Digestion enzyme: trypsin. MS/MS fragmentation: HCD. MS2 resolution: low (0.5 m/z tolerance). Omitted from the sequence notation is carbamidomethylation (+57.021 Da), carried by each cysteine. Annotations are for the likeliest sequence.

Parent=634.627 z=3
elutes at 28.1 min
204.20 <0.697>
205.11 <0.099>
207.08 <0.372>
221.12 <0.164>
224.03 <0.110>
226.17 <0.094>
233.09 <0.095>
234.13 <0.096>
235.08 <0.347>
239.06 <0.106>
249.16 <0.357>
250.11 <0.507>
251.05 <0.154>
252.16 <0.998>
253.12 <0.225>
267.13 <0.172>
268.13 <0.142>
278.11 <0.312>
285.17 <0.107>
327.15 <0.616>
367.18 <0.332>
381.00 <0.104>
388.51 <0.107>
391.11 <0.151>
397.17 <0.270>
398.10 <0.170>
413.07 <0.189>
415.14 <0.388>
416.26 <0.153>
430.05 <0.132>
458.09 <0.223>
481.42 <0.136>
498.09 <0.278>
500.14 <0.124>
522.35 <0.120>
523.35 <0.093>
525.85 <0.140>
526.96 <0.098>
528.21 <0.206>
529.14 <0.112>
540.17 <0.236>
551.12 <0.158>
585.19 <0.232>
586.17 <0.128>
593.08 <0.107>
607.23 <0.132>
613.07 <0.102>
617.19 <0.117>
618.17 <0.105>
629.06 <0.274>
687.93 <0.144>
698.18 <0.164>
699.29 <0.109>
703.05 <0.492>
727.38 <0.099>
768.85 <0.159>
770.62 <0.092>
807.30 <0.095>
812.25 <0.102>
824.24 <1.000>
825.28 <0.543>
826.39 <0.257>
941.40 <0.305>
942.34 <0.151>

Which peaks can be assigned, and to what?
204.20 y2, 367.18 y3, 498.09 y4, 727.38 y6, 824.24 y7, 481.42 y8^2, 687.93 y12^2, 252.16 b2, 415.14 b3, 528.21 b4, 585.19 b5, 941.40 b8, 540.17 b9^2, 703.05 b12^2, 807.30 y7-NH3, 235.08 b2-NH3, 397.17 b3-H2O, 224.03 a2, 416.26 b3 isotope, 825.28 y7 isotope, 942.34 b8 isotope

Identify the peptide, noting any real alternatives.
HNYIGINEHPNDMYGK
Chance of being right: 0.99

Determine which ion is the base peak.
The peak at m/z 824.24 comes from y7, that is, the last 7 residues (PNDMYGK), charge 1+.

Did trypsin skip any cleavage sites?
No, none.

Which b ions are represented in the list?
b2, b3, b4, b5, b8, b9 and b12.